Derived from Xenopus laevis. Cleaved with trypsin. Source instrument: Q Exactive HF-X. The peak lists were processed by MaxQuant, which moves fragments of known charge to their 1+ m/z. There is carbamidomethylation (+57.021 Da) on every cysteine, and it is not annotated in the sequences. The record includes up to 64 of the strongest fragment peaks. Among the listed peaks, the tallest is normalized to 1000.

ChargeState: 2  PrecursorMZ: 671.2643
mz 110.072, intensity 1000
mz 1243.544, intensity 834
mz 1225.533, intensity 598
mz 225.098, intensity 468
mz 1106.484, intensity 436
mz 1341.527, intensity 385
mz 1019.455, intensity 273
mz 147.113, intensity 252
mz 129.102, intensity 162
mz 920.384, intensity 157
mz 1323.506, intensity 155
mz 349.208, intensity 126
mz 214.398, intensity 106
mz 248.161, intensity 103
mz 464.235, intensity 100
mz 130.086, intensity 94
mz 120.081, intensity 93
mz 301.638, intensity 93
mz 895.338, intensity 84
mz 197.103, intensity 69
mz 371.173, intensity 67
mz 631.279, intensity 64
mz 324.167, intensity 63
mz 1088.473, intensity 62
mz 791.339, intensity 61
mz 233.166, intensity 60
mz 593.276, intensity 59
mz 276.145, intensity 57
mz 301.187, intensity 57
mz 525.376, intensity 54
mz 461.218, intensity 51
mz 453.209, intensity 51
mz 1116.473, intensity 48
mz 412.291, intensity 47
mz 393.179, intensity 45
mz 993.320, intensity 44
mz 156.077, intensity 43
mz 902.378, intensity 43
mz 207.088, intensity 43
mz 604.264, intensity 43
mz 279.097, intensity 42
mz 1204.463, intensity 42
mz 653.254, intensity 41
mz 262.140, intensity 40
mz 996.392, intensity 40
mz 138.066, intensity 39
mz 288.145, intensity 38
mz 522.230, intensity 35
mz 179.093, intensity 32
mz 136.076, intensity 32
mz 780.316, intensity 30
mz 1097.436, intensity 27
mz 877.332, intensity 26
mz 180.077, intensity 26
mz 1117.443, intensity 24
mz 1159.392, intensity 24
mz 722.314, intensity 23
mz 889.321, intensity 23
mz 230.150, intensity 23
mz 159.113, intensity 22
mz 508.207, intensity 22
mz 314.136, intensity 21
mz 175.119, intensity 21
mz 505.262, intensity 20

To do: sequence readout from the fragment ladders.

The neutral mass of the precursor (m/z 671.2643, 2+) is 1340.514 Da.

Series: y; read from: C-terminus; start: water plus a proton (19.018):
y1 147.113: +128.095 = K
y2 248.161: +101.048 = T
y3 349.208: +101.047 = T
y4 464.235: +115.027 = D
y5 593.276: +129.041 = E
y6 722.314: +129.038 = E
y7 889.321: +167.007 = S(+79.97)
y ion 1204.463: +315.142 = an unread stretch
Last y -> MH+ (whole peptide): 137.06 = H

b ions read from the N-terminal end; the starting point is a proton (1.007):
b2 225.098: +224.091 = perhaps H + S (order unknown)
b3 324.167: +99.069 = V
b4 453.209: +129.042 = E
b ion 993.320: +540.111 = an unread stretch
Step from the last b ion to MH+ less water: 330.19 = an unread stretch

From b 225.098, y 1204.463 and the neutral mass: 87.03 = S

The match is HSVES[Phospho]EEDTTK (calculated mass 1340.513 Da).

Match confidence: secure
Identified fragments: 110.072 Imm-H, 225.098 b2+, 1106.484 y10-H3PO4+, 1341.527 parent+, 1019.455 y9-H3PO4+, 147.113 y1+, 129.102 y1-H2O+, 920.384 y8-H3PO4+, 349.208 y3+, 248.161 y2+, 464.235 y4+, 130.086 y1-NH3+, 895.338 b8-H3PO4+, 197.103 a2+, 324.167 b3+, 791.339 y7-H3PO4+, 593.276 y5+, 453.209 b4+, 993.320 b8+, 207.088 b2-H2O+, 1204.463 y10+, 996.392 b9-H3PO4+, 522.230 b5-H3PO4+, 780.316 b7-H3PO4+, 1097.436 b10-H3PO4+, 722.314 y6+, 889.321 y7+, 230.150 y2-H2O+